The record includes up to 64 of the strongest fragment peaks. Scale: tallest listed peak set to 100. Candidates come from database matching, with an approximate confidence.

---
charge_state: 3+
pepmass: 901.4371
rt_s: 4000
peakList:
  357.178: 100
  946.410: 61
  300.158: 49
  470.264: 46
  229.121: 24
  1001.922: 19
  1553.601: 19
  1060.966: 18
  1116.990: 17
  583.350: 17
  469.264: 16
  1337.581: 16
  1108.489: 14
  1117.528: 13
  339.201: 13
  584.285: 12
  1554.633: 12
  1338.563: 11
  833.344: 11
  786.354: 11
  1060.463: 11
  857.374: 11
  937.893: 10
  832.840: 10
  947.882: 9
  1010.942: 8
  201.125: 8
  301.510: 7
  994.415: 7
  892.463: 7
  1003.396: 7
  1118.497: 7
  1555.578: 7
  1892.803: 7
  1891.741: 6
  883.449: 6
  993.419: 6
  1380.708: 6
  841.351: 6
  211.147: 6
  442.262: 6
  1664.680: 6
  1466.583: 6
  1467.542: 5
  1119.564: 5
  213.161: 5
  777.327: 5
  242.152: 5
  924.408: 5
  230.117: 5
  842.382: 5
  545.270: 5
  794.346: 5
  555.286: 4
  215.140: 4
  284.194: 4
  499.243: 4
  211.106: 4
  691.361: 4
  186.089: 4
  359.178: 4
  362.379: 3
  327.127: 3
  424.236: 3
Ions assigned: y3 +FFR = 469.264; y4 +D = 584.285; y6 +SD = 786.354; y7 +A = 857.374; y9 +NH = 1108.489; y12 +GGD = 1337.581; y13 +E = 1466.583; y14 +S = 1553.601; y14(2+) = 777.327; y15(2+) +Q = 841.351; y17(2+) +PI = 946.410; y18(2+) +E = 1010.942; y19(2+) +V = 1060.463; y20(2+) +I = 1116.990; b2 +[+27.9949]-TV = 229.121; b3 +A = 300.158; b4 +G = 357.178; b5 +I = 470.264; b6 +I = 583.350; b22(2+) = 1117.528; y15-NH3 = 1664.680; y15-NH3(2+) = 832.840; y17-NH3(2+) = 937.893; y18-H2O(2+) = 1001.922; b2-H2O = 211.106; a2 = 201.125; PI internal = 211.147; IV internal = 213.161; IQ internal = 242.152; y15-NH3(2+) iso1 = 833.344; y19(2+) iso1 = 1060.966
Candidate: [+27.9949]-TVAGIIVEPIQSEGGDNHASDDFFR [90%]
Chemical formula: C117H176N32O42
Precursor error: +10.2 ppm
Matched intensity: 74%
Backbone bonds with an ion: 16 of 24
Protein match: 4-aminobutyrate aminotransferase, mitochondrial (ABAT, P80404)
Protein's organism: Homo sapiens

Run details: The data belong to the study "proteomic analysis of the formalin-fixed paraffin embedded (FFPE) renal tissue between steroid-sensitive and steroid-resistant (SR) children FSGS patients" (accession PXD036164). Sample organism: Homo sapiens. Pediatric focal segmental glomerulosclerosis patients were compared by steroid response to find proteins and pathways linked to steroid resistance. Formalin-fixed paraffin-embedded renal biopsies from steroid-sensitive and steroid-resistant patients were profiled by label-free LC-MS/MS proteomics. Sample conditions: material: kidney biopsy, formalin-fixed paraffin-embedded; clinical group: focal segmental glomerulosclerosis (children). The digest was prepared with trypsin. MS/MS on Q Exactive HF, fragmentation by HCD.